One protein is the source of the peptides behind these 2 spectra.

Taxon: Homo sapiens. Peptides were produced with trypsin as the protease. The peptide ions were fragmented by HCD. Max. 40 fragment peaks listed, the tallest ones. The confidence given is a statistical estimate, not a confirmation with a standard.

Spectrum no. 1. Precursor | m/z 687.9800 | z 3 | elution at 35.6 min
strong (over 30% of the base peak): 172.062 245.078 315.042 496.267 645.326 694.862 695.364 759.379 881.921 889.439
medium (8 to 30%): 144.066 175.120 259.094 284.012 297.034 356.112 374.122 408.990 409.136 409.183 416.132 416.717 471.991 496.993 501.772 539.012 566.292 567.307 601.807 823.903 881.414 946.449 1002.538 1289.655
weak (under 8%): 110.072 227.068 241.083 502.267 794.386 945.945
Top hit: [Acetyl]-EEDEEVSAELGHQAPSHR
How sure: confident
Ions assigned: 175.120 -> y1 | 496.267 -> y4 | 567.307 -> y5 | 695.364 -> y6 | 416.717 -> y7 2+ | 889.439 -> y8 | 1002.538 -> y9 | 501.772 -> y9 2+ | 566.292 -> y10 2+ | 601.807 -> y11 2+ | 1289.655 -> y12 | 645.326 -> y12 2+ | 694.862 -> y13 2+ | 759.379 -> y14 2+ | 823.903 -> y15 2+ | 881.414 -> y16 2+ | 945.945 -> y17 2+ | 172.062 -> b1 | 416.132 -> b3 | 144.066 -> a1 | 227.068 -> ED-H2O internal | 241.083 -> EE-H2O internal | 245.078 -> ED internal | 259.094 -> EE internal | 356.112 -> EDE-H2O internal | 374.122 -> EDE internal | 110.072 -> imm. H

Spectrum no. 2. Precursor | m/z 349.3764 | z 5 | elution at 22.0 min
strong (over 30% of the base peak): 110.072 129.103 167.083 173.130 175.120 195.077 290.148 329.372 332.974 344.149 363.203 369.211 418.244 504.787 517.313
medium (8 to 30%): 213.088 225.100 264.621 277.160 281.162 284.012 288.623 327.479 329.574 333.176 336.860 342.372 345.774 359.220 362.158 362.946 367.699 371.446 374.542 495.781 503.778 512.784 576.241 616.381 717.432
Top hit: EM[Oxidation]SHHPPGHTVVKDR
How sure: confident
Ions assigned: 175.120 -> y1 | 290.148 -> y2 | 418.244 -> y3 | 517.313 -> y4 | 616.381 -> y5 | 717.432 -> y6 | 359.220 -> y6 2+ | 504.787 -> y9 2+ | 336.860 -> y9 3+ | 369.211 -> y10 3+ | 495.781 -> y9-H2O 2+ | 213.088 -> b2-CH4SO | 345.774 -> p-H2O 5+ | 225.100 -> SH internal | 344.149 -> SHH-H2O internal | 362.158 -> SHH internal | 110.072 -> imm. H

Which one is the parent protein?
Sarcoplasmic reticulum histidine-rich calcium-binding protein (HRC, P23327).

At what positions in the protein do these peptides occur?
EEDEEVSAELGHQAPSHR (425-442), EMSHHPPGHTVVKDR (460-474).

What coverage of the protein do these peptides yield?
33 of 699 residues, which is 5%.